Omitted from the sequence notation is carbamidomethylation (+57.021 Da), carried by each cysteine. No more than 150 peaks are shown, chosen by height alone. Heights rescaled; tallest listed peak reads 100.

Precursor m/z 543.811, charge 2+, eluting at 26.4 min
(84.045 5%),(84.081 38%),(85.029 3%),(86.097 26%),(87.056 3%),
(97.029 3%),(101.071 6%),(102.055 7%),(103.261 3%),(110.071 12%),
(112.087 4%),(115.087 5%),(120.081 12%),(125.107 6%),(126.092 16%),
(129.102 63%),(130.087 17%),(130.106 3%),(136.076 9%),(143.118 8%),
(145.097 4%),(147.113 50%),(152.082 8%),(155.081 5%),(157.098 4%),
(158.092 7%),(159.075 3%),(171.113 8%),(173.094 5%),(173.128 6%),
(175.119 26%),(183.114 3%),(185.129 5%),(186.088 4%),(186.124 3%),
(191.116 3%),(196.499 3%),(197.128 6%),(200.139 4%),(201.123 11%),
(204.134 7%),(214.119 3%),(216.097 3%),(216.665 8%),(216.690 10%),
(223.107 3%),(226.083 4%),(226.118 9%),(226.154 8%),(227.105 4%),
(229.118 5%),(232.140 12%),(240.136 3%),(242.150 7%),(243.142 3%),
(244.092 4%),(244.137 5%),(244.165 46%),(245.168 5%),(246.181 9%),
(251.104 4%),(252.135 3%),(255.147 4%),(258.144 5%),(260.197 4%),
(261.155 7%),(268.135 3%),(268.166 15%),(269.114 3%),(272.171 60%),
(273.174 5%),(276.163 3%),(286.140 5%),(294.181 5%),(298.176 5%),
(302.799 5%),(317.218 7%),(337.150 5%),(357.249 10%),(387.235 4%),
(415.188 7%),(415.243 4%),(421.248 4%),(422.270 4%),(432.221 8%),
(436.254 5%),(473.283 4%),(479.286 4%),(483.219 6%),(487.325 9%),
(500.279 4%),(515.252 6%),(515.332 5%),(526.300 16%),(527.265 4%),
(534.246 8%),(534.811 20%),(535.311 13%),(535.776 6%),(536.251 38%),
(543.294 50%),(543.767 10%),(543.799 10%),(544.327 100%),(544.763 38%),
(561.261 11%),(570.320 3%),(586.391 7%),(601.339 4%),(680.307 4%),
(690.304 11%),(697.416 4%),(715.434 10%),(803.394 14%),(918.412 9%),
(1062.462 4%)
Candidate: ENKEVGLAVK (99%)
Mods: none | Molecular formula: C47H83N13O16 | Theoretical neutral mass: 1085.6081 Da | Share of listed intensity explained: 29% | Protein: NEDD8 ultimate buster 1 (Nub1, P54729) | Taxon: Mus musculus | Measured neutral mass: 1085.607 Da | Order taken from the database: G6-L7
Ion assignments: y1 = 147.113, y2 = 246.181, y3 = 317.218, y5 = 487.325, y5^2 = 244.165, y6 = 586.391, y7 = 715.434, y8^2 = 422.270, y9^2 = 479.286, b2 = 244.092, y1-H2O = 129.102, y1-NH3 = 130.087, y7-H2O = 697.416, b2-H2O = 226.083, b4-H2O = 483.219, a1 = 102.055, a2 = 216.097, GLA internal = 242.150, EVG internal = 286.140, E-H2O immonium = 84.045, K-NH3 immonium = 84.081, L/I immonium = 86.097, N immonium = 87.056, y1-H2O M+1 = 130.106

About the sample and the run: The sample originates from Mus musculus. Sample conditions: strain: C57BL/6; material: jejunum enterocytes. Peptides were produced with trypsin as the protease. Peptide fragmentation: HCD.